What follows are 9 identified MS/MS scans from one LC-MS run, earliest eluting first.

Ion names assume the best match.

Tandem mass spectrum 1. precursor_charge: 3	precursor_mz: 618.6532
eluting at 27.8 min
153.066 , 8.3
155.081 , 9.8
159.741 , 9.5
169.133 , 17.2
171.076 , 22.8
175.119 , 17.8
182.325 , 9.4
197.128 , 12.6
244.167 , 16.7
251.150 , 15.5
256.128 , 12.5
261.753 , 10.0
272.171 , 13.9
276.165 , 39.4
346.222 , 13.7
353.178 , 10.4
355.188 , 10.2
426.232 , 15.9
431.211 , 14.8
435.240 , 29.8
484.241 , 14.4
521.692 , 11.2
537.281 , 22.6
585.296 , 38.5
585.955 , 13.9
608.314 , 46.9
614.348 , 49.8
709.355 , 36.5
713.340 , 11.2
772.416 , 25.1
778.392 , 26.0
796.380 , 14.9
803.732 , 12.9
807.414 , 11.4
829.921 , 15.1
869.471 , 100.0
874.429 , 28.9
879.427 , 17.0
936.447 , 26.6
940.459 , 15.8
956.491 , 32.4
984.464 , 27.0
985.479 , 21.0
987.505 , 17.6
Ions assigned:
244.17: y(2)+
614.35: y(6)+
772.42: y(8)+
869.47: y(9)+
435.24: y(9)++
956.49: y(10)+
537.28: b(5)+
608.31: b(6)+
709.36: b(7)+
355.19: b(7)++
796.38: b(8)+
984.46: b(10)+
426.23: y(9)-H2O++
778.39: b(8)-H2O+
879.43: b(9)-H2O+
155.08: internal-PG
256.13: internal-PGT
353.18: internal-PGTP
Putative IDs: {"RPAPDATSTSPGTPATTPK picked at isotope +1": 0.99}

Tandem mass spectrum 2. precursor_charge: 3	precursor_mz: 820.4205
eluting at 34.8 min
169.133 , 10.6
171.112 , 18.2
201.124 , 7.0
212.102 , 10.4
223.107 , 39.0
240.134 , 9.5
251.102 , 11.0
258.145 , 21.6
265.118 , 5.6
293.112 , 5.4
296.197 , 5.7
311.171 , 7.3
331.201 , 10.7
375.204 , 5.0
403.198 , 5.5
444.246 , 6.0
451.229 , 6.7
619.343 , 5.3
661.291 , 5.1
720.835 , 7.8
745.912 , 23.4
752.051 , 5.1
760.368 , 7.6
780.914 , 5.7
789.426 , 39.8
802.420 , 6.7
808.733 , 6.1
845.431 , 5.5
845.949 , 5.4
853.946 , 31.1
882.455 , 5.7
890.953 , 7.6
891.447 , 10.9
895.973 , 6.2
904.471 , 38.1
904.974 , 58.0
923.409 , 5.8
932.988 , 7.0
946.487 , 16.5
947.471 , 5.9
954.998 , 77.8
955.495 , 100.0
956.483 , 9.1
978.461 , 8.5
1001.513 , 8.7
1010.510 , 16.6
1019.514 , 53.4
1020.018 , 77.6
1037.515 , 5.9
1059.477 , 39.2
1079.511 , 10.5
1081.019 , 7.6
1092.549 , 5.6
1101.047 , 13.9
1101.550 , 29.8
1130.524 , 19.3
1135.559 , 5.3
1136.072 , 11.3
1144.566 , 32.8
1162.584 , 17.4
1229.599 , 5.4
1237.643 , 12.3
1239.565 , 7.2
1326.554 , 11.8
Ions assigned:
444.25: y(4)+
619.34: y(12)++
745.91: y(14)++
789.43: y(15)++
853.95: y(16)++
904.47: y(17)++
955.00: y(18)++
1019.51: y(19)++
1101.05: y(20)++
1144.57: y(21)++
171.11: b(2)+
258.15: b(3)+
201.12: y(2)-NH3+
780.91: y(15)-NH3++
845.43: y(16)-NH3++
946.49: y(18)-NH3++
1010.51: y(19)-H2O++
1092.55: y(20)-NH3++
1135.56: y(21)-H2O++
240.13: b(3)-H2O+
403.20: b(4)-H2O+
223.11: internal-SY-CO
251.10: internal-SY
265.12: internal-YE-CO
293.11: internal-YE
904.97: y(17)++ 13C
955.50: y(18)++ 13C
1020.02: y(19)++ 13C
1101.55: y(20)++ 13C
Putative IDs: {"GLSYETTESPRPAGQVANRPEAK picked at isotope +1": 0.90}

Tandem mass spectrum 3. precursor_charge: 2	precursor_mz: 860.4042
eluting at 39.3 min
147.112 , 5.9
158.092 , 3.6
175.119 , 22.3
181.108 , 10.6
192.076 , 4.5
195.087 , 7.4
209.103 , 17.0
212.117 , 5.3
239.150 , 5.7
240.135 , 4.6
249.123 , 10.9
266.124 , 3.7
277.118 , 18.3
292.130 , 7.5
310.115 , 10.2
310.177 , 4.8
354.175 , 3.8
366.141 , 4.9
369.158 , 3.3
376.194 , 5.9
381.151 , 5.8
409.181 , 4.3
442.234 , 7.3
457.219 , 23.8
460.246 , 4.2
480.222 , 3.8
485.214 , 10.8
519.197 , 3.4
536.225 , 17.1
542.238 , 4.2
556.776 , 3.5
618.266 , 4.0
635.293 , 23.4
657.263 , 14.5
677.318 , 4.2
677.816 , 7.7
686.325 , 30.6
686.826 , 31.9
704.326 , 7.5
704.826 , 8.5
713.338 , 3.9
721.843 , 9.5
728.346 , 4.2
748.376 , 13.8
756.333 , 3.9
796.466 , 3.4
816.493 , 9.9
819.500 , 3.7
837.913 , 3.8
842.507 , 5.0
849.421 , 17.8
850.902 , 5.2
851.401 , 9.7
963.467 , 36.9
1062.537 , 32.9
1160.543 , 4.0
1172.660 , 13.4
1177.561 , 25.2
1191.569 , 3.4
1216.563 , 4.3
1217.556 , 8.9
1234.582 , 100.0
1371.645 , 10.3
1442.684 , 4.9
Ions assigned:
175.12: y(1)+
376.19: y(3)+
536.23: y(4)+
635.29: y(5)+
748.38: y(6)+
849.42: y(7)+
963.47: y(8)+
1062.54: y(9)+
1177.56: y(10)+
1234.58: y(11)+
1371.65: y(12)+
686.33: y(12)++
1442.68: y(13)+
721.84: y(13)++
277.12: b(2)+
485.21: b(4)+
542.24: b(5)+
657.26: b(6)+
756.33: b(7)+
158.09: y(1)-NH3+
519.20: y(4)-NH3+
618.27: y(5)-NH3+
1160.54: y(10)-NH3+
1216.56: y(11)-H2O+
1217.56: y(11)-NH3+
677.32: y(12)-H2O++
677.82: y(12)-NH3++
249.12: a(2)+
457.22: a(4)+
850.90: p-H2O++
181.11: internal-AH-CO
195.09: internal-HG
209.10: internal-AH
266.12: internal-AHG
310.12: internal-HGD
381.15: internal-AHGD
409.18: internal-HGDV
686.83: y(12)++ 13C
851.40: p-H2O++ 13C
Putative IDs: {"FEAHGDVNTIVC[+57.0215]NSR picked at isotope +1": 0.99}

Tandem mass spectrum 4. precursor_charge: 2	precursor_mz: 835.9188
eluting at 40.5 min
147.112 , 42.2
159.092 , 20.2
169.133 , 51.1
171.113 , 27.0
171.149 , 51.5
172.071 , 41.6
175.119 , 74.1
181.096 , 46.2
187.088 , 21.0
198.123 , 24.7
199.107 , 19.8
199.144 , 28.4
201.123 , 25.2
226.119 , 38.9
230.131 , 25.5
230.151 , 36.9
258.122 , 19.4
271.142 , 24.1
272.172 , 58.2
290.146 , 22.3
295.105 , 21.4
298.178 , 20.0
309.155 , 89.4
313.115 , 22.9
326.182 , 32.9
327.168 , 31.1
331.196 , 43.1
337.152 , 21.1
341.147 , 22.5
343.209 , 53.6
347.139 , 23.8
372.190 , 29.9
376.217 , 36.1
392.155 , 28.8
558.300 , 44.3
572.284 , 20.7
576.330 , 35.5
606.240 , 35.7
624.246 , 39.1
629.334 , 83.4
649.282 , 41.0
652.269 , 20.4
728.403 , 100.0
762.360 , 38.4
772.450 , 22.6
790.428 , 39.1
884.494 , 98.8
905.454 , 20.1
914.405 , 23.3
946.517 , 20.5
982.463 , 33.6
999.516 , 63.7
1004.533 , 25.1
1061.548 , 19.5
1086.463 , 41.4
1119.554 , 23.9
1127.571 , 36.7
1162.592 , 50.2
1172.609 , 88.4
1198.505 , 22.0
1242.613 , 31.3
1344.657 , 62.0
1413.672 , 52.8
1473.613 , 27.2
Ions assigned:
147.11: y(1)+
376.22: y(3)+
576.33: y(5)+
790.43: y(7)+
905.45: y(8)+
1004.53: y(9)+
1119.55: y(10)+
1344.66: y(12)+
199.11: b(2)+
327.17: b(3)+
181.10: b(2)-H2O+
309.16: b(3)-H2O+
171.11: a(2)+
341.15: internal-PQD
Putative IDs: {"PTQPQDVDDVSITQK": 0.99}

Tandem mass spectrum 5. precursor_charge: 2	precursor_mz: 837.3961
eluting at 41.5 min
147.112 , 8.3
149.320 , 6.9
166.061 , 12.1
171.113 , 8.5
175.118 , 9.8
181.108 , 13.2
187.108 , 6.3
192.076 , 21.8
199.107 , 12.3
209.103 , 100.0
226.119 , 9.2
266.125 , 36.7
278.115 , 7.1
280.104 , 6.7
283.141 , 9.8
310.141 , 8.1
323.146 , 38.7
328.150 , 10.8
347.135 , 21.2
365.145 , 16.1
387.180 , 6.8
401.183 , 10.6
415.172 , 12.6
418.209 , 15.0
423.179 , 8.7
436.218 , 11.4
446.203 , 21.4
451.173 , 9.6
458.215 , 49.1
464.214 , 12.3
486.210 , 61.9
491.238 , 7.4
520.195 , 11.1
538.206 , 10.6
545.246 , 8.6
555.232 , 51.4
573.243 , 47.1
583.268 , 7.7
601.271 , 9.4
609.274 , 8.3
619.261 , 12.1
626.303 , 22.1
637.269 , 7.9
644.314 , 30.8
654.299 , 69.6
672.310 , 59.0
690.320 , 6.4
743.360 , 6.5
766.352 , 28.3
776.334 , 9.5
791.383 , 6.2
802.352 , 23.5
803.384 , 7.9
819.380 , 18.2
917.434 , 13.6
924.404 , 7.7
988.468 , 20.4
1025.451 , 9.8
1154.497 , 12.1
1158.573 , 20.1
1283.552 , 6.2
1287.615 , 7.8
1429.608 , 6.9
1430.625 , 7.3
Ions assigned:
147.11: y(1)+
803.38: y(7)+
917.43: y(8)+
988.47: y(9)+
1158.57: y(11)+
1287.62: y(12)+
644.31: y(12)++
743.36: y(14)++
573.24: b(6)+
310.14: internal-PTE-H2O
328.15: internal-PTE
Putative IDs: {"TSPTEGLANNANDLEK": 0.90}

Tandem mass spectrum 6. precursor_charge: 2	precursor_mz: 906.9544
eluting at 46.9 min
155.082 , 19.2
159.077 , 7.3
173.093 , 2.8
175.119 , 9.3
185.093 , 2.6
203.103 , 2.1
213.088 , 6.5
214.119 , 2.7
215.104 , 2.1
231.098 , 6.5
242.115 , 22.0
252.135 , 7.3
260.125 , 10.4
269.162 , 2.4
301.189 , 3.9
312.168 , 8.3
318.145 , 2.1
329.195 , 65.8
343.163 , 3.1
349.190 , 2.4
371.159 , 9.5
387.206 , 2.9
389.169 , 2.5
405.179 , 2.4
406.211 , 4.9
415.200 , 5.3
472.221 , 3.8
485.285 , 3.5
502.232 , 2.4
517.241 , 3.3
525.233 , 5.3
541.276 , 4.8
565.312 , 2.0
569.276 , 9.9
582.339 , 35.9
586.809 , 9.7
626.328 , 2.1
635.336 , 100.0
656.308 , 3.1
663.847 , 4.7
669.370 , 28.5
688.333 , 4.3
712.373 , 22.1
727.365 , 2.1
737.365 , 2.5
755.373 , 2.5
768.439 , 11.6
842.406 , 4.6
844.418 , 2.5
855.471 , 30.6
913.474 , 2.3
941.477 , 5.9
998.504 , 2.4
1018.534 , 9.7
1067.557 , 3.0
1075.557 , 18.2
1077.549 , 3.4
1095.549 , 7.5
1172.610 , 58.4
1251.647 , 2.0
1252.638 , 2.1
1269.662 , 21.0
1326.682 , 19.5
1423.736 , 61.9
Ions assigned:
175.12: y(1)+
329.20: y(3)+
485.29: y(5)+
582.34: y(6)+
669.37: y(7)+
768.44: y(8)+
855.47: y(9)+
1018.53: y(10)+
1075.56: y(11)+
1172.61: y(12)+
586.81: y(12)++
1269.66: y(13)+
635.34: y(13)++
1326.68: y(14)+
663.85: y(14)++
1423.74: y(15)+
712.37: y(15)++
159.08: b(2)+
260.13: b(3)+
389.17: b(4)+
312.17: y(3)-NH3+
565.31: y(6)-NH3+
1251.65: y(13)-H2O+
1252.64: y(13)-NH3+
626.33: y(13)-H2O++
242.12: b(3)-H2O+
371.16: b(4)-H2O+
525.23: b(6)-H2O+
155.08: internal-PG
173.09: internal-AT
185.09: internal-SP
203.10: internal-TE-CO
213.09: internal-TE-H2O
231.10: internal-TE
252.14: internal-PGP
318.15: internal-PGY
349.19: internal-PGPP
405.18: internal-PGYS
406.21: internal-PGPPG
415.20: internal-PPGY
502.23: internal-PPGYS
569.28: internal-PGPPGY
Putative IDs: {"SATEPGPPGYSVSPGVPGR picked at isotope +1": 0.99}

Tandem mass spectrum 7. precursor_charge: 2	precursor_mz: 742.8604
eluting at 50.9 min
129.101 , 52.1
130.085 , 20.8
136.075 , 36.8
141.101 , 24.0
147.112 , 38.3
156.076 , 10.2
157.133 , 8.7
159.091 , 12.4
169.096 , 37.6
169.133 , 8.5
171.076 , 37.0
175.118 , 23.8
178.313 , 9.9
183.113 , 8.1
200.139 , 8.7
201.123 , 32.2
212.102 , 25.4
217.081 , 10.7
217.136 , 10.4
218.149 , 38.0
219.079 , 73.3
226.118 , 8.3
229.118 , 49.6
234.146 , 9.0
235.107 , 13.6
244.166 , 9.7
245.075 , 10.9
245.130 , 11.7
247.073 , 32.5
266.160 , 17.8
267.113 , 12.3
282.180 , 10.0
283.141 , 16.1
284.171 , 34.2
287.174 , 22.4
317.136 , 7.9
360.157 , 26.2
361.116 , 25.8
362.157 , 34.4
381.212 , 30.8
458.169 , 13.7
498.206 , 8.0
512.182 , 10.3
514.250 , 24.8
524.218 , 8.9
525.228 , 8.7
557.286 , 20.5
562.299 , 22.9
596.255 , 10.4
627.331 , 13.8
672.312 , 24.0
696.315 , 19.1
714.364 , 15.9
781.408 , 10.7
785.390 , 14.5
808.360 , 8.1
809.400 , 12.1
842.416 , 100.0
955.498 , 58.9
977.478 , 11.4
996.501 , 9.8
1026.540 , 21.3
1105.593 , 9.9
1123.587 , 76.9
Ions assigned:
147.11: y(1)+
284.17: y(2)+
557.29: y(4)+
672.31: y(5)+
785.39: y(6)+
842.42: y(7)+
955.50: y(8)+
1026.54: y(9)+
1123.59: y(10)+
562.30: y(10)++
247.07: b(2)+
361.12: b(3)+
458.17: b(4)+
129.10: y(1)-H2O+
130.09: y(1)-NH3+
266.16: y(2)-H2O+
512.18: b(5)-NH3+
219.08: a(2)+
141.10: internal-PA-CO
169.10: internal-PA
201.12: internal-ID-CO
212.10: internal-NP
229.12: internal-ID
282.18: internal-PAL
283.14: internal-NPA
Putative IDs: {"DMNPALGIDC[+57.0215]LHK picked at isotope +1": 0.99}

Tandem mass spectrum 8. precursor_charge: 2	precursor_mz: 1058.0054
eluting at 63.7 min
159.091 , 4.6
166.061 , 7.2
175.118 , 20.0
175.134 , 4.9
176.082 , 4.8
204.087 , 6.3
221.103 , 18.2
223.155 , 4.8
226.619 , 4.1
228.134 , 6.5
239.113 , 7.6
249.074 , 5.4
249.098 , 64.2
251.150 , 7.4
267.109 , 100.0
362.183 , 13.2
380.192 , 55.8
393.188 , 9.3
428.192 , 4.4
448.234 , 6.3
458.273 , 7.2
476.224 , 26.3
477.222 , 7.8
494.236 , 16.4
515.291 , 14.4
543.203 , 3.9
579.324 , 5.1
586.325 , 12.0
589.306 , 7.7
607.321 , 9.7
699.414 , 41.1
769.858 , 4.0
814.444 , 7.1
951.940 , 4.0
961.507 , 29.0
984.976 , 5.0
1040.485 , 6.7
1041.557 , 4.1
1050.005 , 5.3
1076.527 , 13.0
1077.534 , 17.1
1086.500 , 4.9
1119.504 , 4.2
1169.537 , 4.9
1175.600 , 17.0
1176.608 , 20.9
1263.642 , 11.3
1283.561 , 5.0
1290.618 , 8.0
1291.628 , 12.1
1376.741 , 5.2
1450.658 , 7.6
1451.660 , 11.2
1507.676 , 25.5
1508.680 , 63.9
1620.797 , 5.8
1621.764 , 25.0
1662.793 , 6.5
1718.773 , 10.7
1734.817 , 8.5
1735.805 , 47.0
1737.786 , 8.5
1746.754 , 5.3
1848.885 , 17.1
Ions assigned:
175.12: y(1)+
458.27: y(4)+
515.29: y(5)+
586.33: y(6)+
699.41: y(7)+
814.44: y(8)+
961.51: y(9)+
1076.53: y(10)+
1175.60: y(11)+
1290.62: y(12)+
1450.66: y(13)+
1507.68: y(14)+
1620.80: y(15)+
1734.82: y(16)+
267.11: b(2)+
380.19: b(3)+
494.24: b(4)+
607.32: b(5)+
249.10: b(2)-H2O+
362.18: b(3)-H2O+
476.22: b(4)-H2O+
589.31: b(5)-H2O+
1735.81: b(16)-H2O+
239.11: a(2)+
579.32: a(5)+
223.16: internal-HI-CO
228.13: internal-IN
251.15: internal-HI
1077.53: y(10)+ 13C
1176.61: y(11)+ 13C
1291.63: y(12)+ 13C
1451.66: y(13)+ 13C
1508.68: y(14)+ 13C
Putative IDs: {"EHINLGC[+57.0215]DVDFDIAGPSVR picked at isotope +1": 0.99}

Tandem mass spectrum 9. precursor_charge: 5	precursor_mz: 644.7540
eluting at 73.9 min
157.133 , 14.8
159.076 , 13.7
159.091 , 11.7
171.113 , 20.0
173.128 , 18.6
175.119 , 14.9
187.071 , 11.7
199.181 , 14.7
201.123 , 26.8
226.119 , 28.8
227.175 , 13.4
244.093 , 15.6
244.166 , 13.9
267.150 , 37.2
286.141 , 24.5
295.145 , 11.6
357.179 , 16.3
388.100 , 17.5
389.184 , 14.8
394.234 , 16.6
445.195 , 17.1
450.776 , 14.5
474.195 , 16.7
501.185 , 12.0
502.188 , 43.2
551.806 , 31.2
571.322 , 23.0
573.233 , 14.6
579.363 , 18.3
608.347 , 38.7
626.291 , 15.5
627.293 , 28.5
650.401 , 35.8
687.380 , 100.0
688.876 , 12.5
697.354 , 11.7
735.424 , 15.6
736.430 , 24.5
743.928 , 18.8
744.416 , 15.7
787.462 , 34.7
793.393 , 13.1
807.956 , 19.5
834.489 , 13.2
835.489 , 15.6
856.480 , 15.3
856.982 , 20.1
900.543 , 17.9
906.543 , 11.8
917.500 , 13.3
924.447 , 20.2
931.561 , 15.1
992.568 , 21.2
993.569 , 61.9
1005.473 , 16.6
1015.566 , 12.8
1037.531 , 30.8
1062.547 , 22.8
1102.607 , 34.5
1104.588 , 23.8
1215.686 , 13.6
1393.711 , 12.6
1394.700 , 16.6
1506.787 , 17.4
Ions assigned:
175.12: y(1)+
579.36: y(4)+
650.40: y(5)+
787.46: y(6)+
394.23: y(6)++
900.54: y(7)+
450.78: y(7)++
1015.57: y(8)+
1102.61: y(9)+
551.81: y(9)++
1215.69: y(10)+
608.35: y(10)++
687.38: y(12)++
743.93: y(13)++
807.96: y(15)++
856.48: y(16)++
571.32: y(16)+++
171.11: b(2)+
286.14: b(3)+
357.18: b(4)+
1393.71: b(14)+
697.35: b(14)++
1506.79: b(15)+
159.08: internal-SA
173.13: internal-LS-CO
187.07: internal-AD
201.12: internal-LS
226.12: internal-PGA
856.98: y(16)++ 13C
Putative IDs: {"VADALTTAVAHIDDLPGALSALSDLHAYKLR picked at isotope +2": 0.99}

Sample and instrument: Species of origin: Zalophus californianus. Proteomics of cerebrospinal fluid from stranded California sea lions to find candidate biomarkers of domoic acid toxicosis. Animals were grouped as acute toxicosis (n=8), chronic toxicosis (n=19) or no toxicosis (n=13), with 40 post-mortem CSF samples analysed label-free. Post-mortem CSF (100 µg protein) lysed in SDS/TEAB, reduced with DTT, alkylated with chloroacetamide, S-Trap trypsin digestion, C18 cleanup; nano-LC C18 65 min gradient on Orbitrap Fusion Lumos, positive mode, DDA with HCD. Sample details: material: cerebrospinal fluid; setting: stranded animals in rehabilitation, collected post-mortem. Digested with trypsin. Acquired on Orbitrap Fusion Lumos.